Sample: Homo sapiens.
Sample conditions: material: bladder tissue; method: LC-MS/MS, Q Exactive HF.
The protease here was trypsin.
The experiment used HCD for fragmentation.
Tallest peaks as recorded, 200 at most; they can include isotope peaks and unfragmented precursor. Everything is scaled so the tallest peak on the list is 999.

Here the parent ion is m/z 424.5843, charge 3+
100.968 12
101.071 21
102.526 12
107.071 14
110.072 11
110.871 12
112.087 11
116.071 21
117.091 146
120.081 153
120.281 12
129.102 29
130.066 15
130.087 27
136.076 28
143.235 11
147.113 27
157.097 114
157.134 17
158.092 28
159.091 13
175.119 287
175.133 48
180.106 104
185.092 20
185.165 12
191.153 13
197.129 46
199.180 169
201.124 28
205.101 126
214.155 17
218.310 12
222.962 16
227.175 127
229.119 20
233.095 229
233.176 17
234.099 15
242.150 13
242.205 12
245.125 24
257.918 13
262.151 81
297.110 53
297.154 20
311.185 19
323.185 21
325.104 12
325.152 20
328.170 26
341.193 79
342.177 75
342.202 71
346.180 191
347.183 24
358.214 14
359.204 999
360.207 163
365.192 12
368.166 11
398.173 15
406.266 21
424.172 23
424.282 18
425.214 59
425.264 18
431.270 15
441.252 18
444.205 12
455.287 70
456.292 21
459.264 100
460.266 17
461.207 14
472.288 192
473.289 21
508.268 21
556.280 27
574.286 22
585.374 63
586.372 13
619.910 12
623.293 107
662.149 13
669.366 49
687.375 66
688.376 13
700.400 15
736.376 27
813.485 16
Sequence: TMLLLDILPSR
Confidence: 0.99
Mods: none | Chemical formula: C57H102N14O16S | Mass error: -0.6 ppm | Explained intensity: 73% | Protein: Death domain-containing protein CRADD (CRADD, P78560) | Taxon: Homo sapiens | Stretches of unproven order: T1-M2
Labelled peaks:
359.204  y(3)
175.119  y(1)
233.095  b(2)
472.288  y(4)
346.180  b(3)
199.180  int LL-28
360.207  y(3) M+1
227.175  int LL
205.101  a(2)
157.097  int PS-28
180.106  y(3)^2
459.264  b(4)
262.151  y(2)
341.193  y(3)-18
342.177  y(3)-17
342.202  int LLD
455.287  int LLLD
687.375  b(6)
585.374  y(5)
669.366  b(6)-18
201.124  int LD-28
158.092  y(1)-17
328.170  b(3)-18
347.183  b(3) M+1
245.125  y(2)-17
473.289  y(4) M+1
456.292  int LLLD M+1
229.119  int LD
185.092  int PS
441.252  b(4)-18
460.266  b(4) M+1
813.485  y(7)
431.270  a(4)
700.400  y(6)
234.099  b(2) M+1
358.214  int MLL
586.372  y(5) M+1
688.376  b(6) M+1
112.087  R-17 immonium